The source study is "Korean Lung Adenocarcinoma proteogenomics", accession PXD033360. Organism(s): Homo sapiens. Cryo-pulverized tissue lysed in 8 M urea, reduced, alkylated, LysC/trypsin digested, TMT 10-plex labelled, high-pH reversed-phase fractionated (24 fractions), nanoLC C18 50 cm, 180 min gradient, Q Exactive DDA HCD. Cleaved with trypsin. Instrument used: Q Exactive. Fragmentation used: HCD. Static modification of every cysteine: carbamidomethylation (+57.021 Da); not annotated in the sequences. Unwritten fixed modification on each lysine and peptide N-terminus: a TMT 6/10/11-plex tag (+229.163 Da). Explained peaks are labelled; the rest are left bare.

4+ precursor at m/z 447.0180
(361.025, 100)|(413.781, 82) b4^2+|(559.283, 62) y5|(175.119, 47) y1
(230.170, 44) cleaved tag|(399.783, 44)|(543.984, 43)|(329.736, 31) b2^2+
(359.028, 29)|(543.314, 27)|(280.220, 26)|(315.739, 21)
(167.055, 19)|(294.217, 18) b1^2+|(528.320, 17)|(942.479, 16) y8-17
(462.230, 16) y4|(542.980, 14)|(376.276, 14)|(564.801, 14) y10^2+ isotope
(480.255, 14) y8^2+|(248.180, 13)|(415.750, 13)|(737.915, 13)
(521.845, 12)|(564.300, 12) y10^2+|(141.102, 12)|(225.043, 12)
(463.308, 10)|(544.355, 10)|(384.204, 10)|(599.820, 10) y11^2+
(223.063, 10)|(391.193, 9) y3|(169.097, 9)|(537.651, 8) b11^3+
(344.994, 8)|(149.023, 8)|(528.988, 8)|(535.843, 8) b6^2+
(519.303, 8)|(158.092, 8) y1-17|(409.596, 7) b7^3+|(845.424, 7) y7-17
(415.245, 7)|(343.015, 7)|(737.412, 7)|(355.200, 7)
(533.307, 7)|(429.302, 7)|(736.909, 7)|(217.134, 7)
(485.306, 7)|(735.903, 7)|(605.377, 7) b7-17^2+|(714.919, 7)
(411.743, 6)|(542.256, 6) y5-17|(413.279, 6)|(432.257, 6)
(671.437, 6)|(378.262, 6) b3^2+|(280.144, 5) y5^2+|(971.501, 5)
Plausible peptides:
#1 KAPAPFRPASER, 0.99
PTMs: only the fixed ones | Precursor mass error: -1.9 ppm | Matched intensity: 42% | Cleavages seen: 9 of 11 | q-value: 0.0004 | Protein: 182 kDa tankyrase-1-binding protein (TNKS1BP1, Q9C0C2) | Position in protein: 144-155 | Taxon: Homo sapiens | Order taken from the database: P5-F6, S10-E11